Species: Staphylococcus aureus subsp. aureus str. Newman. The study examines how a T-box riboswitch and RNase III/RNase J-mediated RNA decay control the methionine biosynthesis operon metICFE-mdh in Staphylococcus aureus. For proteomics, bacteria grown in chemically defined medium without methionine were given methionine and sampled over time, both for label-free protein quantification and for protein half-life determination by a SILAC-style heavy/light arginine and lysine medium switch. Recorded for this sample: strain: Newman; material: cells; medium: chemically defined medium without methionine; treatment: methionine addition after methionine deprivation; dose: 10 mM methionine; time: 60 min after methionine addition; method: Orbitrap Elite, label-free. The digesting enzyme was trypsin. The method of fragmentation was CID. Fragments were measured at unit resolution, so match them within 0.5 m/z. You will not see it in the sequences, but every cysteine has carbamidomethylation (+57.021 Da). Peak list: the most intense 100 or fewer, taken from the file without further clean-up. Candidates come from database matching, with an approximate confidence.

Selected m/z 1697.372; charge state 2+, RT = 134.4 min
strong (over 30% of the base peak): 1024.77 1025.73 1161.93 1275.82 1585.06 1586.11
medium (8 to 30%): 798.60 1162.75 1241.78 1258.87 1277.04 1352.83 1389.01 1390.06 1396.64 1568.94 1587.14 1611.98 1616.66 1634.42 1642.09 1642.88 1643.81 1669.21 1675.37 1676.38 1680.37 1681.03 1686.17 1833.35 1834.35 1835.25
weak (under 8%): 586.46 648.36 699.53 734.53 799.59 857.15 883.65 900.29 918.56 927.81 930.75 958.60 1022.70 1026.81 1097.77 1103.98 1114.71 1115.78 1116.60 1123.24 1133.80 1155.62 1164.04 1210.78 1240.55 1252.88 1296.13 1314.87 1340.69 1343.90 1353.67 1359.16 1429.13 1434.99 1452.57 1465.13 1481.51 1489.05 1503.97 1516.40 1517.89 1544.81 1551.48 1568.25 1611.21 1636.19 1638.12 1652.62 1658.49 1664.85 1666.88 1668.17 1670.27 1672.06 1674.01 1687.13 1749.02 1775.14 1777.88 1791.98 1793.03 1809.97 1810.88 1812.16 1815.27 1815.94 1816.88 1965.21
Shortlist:
* GATCTISNIGSAGGQWFTPVINHPEVAILGIGR | probable
Mods: only the fixed ones
Molecular formula: C150H237N43O45S
Bonds covered: 12 of 32
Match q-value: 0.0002
Precursor neutral mass: 3392.729 Da
Fragment annotation:
586.46,b6-H2O
699.53,y7
798.60,y8
799.59,y8+i
918.56,b9
927.81,y9
958.60,b10-NH3
1024.77,y10
1025.73,y10+i
1115.78,b12-H2O
1116.60,b12-NH3
1133.80,b12
1161.93,y11
1258.87,y12-NH3
1275.82,y12
1389.01,y13
1390.06,y13+i
1544.81,b16-NH3
1585.06,y15
1668.17,y16-H2O
1669.21,y32²⁺ or y16-NH3
1686.17,y16
1687.13,y16+i
1791.98,b18-H2O
1793.03,b18-NH3
1809.97,b18
1810.88,b18+i
1815.27,y17-H2O
1833.35,y17